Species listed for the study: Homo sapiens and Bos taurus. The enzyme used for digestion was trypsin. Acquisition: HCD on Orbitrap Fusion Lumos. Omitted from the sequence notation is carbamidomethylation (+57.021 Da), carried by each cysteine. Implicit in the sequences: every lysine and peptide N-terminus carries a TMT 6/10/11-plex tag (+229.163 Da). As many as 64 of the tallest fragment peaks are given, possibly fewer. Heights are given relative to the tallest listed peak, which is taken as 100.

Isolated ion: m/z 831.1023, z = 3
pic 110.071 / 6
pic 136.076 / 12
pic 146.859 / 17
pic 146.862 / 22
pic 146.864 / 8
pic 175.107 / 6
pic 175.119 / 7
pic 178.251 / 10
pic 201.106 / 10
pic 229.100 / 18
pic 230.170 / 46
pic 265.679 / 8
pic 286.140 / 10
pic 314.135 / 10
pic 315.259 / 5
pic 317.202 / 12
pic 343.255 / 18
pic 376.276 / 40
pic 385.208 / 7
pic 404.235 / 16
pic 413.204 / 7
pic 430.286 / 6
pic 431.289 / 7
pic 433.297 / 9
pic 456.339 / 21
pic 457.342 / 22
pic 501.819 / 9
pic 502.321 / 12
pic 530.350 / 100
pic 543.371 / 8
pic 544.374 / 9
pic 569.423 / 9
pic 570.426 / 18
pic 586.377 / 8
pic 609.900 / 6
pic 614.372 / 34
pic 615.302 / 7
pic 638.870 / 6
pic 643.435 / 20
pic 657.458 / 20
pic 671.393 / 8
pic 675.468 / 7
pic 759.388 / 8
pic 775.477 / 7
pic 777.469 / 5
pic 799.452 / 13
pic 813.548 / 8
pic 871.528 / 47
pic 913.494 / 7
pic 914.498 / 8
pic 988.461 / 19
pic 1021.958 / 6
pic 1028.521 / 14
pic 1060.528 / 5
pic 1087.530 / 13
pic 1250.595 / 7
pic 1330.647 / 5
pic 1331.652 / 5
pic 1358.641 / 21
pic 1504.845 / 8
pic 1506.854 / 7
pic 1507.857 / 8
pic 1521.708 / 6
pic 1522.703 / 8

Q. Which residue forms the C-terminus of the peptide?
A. Lysine (K).

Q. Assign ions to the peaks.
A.
376.276 → y_1
433.297 → y_2
530.350 → y_3
265.679 → y_3^2+
643.435 → y_4
871.528 → y_6
317.202 → b_1
404.235 → b_2
614.372 → b_4
671.393 → b_5
799.452 → b_6
913.494 → b_7
1028.521 → b_8
1358.641 → b_11
1521.708 → b_12
586.377 → a_4
1330.647 → a_11
201.106 → PM-CO internal
229.100 → PM internal
136.076 → imm(Y)
230.170 → tag ion
914.498 → b_7 13C
1331.652 → a_11 13C
1522.703 → b_12 13C

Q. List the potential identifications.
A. SSPLGQNDNSEYVPMLPGK (almost certain, 99%)

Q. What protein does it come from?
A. Insulin receptor substrate 4 (IRS4, O14654, Homo sapiens), residues 817 to 835.

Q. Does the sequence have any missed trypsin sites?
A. None were missed.

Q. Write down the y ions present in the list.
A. y1, y2, y3, y4 and y6.